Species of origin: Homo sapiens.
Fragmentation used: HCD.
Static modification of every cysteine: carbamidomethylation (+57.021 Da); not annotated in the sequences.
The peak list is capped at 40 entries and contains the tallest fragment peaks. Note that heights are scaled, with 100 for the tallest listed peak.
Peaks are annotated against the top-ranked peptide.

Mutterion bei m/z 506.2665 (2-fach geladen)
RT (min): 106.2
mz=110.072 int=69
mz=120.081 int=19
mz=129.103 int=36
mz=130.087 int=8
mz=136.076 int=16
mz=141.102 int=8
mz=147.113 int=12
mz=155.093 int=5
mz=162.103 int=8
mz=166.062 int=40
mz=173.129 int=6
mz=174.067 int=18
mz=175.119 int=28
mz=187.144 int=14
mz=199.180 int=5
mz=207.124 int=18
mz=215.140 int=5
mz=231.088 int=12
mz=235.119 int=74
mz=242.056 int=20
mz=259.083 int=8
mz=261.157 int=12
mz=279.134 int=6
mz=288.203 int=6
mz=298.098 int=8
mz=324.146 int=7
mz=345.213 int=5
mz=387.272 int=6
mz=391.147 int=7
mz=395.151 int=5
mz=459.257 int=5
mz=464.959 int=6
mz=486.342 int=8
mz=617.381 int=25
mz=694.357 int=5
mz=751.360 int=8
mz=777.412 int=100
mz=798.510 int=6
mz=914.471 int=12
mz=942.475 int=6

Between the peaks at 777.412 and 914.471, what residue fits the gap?
The difference is 137.059, which corresponds to histidine (H), residue mass 137.059.

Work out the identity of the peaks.
- 110.07: imm. H
- 175.12: y1+
- 207.12: a2+
- 235.12: b2+
- 298.10: int(HC)
- 387.27: y3+
- 391.15: int(CMV)
- 395.15: b3+
- 486.34: y4+
- 617.38: y5+
- 777.41: y6+
- 914.47: y7+

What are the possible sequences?
PHCMVIVR
Match probability: 99%